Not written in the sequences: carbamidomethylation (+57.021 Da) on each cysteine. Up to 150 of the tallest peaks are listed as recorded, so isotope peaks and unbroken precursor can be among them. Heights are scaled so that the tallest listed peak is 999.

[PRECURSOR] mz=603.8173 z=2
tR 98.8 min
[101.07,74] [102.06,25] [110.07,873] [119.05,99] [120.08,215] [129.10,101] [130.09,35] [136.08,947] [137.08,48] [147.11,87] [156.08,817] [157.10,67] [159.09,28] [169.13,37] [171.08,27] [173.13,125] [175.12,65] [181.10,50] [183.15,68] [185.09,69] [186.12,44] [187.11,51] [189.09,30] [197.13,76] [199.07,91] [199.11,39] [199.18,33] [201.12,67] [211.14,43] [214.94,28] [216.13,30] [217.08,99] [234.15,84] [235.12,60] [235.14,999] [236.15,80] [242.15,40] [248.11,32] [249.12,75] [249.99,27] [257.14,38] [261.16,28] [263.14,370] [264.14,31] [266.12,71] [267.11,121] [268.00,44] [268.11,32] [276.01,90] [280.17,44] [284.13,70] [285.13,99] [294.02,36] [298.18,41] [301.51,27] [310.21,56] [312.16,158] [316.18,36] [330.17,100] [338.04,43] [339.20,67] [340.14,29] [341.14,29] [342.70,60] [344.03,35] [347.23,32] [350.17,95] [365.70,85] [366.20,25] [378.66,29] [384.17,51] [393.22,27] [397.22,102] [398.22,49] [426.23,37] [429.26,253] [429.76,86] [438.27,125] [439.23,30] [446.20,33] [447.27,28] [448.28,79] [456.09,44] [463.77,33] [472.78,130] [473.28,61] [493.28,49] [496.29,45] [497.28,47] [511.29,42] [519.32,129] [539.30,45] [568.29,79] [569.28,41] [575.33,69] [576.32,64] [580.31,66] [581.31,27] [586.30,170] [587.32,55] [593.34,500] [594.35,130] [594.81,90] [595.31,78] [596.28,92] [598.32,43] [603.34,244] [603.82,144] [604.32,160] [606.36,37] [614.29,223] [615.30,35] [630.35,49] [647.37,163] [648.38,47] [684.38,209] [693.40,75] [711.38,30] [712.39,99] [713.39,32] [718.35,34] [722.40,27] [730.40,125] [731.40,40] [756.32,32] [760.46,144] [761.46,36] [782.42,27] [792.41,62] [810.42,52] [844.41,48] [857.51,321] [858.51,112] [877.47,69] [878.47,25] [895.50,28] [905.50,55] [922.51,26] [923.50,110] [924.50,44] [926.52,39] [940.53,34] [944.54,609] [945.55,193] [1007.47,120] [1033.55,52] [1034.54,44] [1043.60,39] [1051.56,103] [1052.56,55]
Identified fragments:
101.07 → imm(Q)
102.06 → a1+
110.07 → imm(H)
120.08 → imm(F)
156.08 → y1+
189.09 → a2+
199.07 → b2-H2O+
217.08 → b2+
266.12 → y2-H2O+
267.11 → y2-NH3+
268.11 → y2-NH3+ isotope
284.13 → y2+
310.21 → int(PVL)
312.16 → b3-H2O+
330.17 → b3+
365.70 → y6++
366.20 → y6++ isotope
397.22 → y3+
398.22 → int(LFH)
438.27 → int(PVLQ)
439.23 → y7++
447.27 → int(HPVL)
496.29 → y4+
539.30 → y9++
576.32 → y5-NH3+
586.30 → a5+
593.34 → y5+
594.35 → y5+ isotope
594.81 → prec-H2O++
595.31 → prec-H2O++ isotope
596.28 → b5-H2O+
603.82 → prec++
604.32 → prec++ isotope
614.29 → b5+
615.30 → b5+ isotope
730.40 → y6+
731.40 → y6+ isotope
782.42 → a7+
792.41 → b7-H2O+
810.42 → b7+
877.47 → y7+
878.47 → y7+ isotope
905.50 → b8-H2O+
923.50 → b8+
924.50 → b8+ isotope
1033.55 → b9-H2O+
1034.54 → b9-NH3+
1051.56 → b9+
Proposed peptides:
1. ESLFHPVLQH 99%
Chemical formula: C56H83N15O15
Calculated monoisotopic mass: 1205.6193 Da
Precursor neutral mass: 1205.620 Da

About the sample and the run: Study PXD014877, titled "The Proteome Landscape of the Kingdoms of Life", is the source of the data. Conditions of this sample: organism: Gallus gallus; fraction: high-pH fraction 7. The protease used was trypsin. Fragmentation: HCD; instrument: Q Exactive.